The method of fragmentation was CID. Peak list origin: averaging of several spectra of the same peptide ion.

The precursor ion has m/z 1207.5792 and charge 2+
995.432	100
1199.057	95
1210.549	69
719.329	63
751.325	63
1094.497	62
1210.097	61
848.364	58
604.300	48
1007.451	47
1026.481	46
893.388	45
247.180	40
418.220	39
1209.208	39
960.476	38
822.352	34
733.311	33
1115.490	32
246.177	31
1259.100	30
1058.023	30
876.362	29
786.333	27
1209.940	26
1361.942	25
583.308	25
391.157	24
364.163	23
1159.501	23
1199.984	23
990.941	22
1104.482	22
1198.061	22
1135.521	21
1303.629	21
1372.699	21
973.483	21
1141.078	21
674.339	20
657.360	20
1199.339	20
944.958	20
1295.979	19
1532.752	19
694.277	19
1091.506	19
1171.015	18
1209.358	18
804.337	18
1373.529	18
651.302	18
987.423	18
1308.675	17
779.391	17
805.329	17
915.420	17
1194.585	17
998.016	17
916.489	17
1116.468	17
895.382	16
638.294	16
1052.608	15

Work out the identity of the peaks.
y2: 246.18
y4: 418.22
y5: 604.30
y6: 719.33
b7-H2O: 733.31
b7: 751.33
b8-H2O: 804.34
b8-NH3: 805.33
b8: 822.35
y7: 848.36
b9-NH3: 876.36
b9: 893.39
y8: 995.43
y19++: 1026.48
y9: 1094.50
precursor-NH3++: 1199.06

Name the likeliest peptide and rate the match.
SFQTGETAANTLVVFEDWGDVK, probability 0.99

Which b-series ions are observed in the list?
b7, b8 and b9.